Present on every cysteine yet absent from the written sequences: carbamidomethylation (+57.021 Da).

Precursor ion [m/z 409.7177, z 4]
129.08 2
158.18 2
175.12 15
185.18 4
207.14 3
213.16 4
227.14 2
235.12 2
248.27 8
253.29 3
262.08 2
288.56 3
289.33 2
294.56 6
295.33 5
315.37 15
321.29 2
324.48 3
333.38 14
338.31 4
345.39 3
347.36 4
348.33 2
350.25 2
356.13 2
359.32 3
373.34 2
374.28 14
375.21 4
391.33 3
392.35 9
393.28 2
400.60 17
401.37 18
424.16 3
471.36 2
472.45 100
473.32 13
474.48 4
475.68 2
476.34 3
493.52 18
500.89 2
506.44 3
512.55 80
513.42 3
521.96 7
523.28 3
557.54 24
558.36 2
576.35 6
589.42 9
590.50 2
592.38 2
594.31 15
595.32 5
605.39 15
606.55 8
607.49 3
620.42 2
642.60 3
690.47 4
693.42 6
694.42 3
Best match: TGGHAVAVPEEDKGLR
Confidence in the match: 99%
Modified residues: none
Theoretical neutral mass: 1634.8376 Da
Error: +2.5 ppm
Neutral mass: 1634.842 Da
Order not shown by the fragments: G3-A5, P9-L15
Ion assignments:
y1	175.12
y8³⁺	315.37
b5	424.16
y8²⁺	472.45
y14³⁺	493.52
y15³⁺	512.55
b6	523.28
y10²⁺	557.54
b7	594.31
b7 iso1	595.32
b8	693.42
b8 iso1	694.42

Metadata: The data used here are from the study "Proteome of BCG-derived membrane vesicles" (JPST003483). The sample was sourced from Mycobacterium tuberculosis variant bovis BCG. Sample details: strain: BCG; material: membrane vesicles; extract: SDS-PAGE in-gel tryptic digest. Protein digestion was performed with trypsin. Spectra from LTQ Orbitrap Velos Pro. Expect fragment mass errors of up to 0.5 m/z.